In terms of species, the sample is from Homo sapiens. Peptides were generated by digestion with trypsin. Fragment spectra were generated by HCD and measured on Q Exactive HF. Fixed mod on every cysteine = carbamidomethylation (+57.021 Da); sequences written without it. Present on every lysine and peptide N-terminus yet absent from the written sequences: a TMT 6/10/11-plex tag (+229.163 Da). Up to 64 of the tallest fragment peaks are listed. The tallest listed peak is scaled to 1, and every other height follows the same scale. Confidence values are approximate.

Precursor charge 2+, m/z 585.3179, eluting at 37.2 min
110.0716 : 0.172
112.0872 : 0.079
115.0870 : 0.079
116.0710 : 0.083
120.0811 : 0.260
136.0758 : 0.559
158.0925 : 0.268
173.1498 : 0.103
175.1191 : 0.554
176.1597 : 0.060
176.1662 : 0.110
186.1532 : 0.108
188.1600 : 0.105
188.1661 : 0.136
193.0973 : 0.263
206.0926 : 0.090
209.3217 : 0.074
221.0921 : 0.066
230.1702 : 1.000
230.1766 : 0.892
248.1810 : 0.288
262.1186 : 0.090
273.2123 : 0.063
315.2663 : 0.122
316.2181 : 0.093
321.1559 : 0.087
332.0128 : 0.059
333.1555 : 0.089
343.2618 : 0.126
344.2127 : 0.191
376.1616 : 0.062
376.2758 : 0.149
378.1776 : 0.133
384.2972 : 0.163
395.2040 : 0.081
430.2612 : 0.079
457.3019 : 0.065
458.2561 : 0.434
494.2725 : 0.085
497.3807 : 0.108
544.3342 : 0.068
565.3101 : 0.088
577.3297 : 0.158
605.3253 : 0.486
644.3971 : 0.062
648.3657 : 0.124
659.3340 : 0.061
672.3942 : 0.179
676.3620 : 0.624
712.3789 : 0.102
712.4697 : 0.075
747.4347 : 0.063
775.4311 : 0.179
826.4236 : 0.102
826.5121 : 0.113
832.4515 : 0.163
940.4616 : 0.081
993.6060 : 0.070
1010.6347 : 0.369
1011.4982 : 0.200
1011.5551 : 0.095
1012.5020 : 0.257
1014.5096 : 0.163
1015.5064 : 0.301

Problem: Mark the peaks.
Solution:
- y1, 175.1191
- y3, 395.2040
- y4, 494.2725
- y5, 565.3101
- y6, 712.3789
- y7, 826.4236
- b1, 344.2127
- b2, 458.2561
- b3, 605.3253
- b4, 676.3620
- b5, 775.4311
- b6, 832.4515
- y1-NH3, 158.0925
- y2-NH3, 321.1559
- y3-NH3, 378.1776
- b4-NH3, 659.3340
- a1, 316.2181
- a2, 430.2612
- a3, 577.3297
- a4, 648.3657
- a5, 747.4347
- int GY-CO, 193.0973
- int GY, 221.0921
- int NF, 262.1186
- int NFA, 333.1555
- immonium R-NH3, 112.0872
- immonium F, 120.0811
- immonium Y, 136.0758
- intact tag, 230.1702

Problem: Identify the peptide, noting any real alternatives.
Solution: NNFAVGYR (confident)